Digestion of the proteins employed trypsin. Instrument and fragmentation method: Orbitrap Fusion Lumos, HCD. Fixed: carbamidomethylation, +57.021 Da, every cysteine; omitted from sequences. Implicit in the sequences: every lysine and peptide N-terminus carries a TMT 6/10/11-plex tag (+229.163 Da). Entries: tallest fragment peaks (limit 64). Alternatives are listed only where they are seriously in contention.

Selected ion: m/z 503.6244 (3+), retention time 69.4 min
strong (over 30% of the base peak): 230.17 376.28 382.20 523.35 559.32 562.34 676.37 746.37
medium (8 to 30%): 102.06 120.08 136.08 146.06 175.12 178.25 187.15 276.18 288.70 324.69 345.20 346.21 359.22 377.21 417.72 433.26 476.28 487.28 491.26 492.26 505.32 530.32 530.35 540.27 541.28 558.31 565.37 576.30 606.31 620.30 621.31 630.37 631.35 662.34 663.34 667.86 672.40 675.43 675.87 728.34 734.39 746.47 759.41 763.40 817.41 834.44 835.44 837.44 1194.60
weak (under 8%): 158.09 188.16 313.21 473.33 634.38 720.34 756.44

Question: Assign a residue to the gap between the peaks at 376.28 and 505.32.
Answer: The spacing of 129.04 matches glutamate (E), whose residue mass is 129.04.

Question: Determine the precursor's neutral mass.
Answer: The value is 1507.851 Da, the product of (m/z − 1.00728) and 3.

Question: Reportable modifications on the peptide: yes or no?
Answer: No modifications to list.

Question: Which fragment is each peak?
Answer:
| m/z | ion |
|---|---|
| 102.06 | immonium E |
| 120.08 | immonium F |
| 230.17 | intact tag |
| 324.69 | b(3)++ |
| 376.28 | y(1) |
| 382.20 | b(4)++ |
| 417.72 | b(5)++ |
| 505.32 | y(2) |
| 562.34 | y(3) |
| 631.35 | b(3)-NH3 |
| 675.43 | y(4) |
| 746.37 | b(4)-NH3 |
| 746.47 | y(5) |
| 763.40 | b(4) |
| 817.41 | b(5)-NH3 |
| 834.44 | b(5) |

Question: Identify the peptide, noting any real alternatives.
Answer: FRDDALGEK, 99%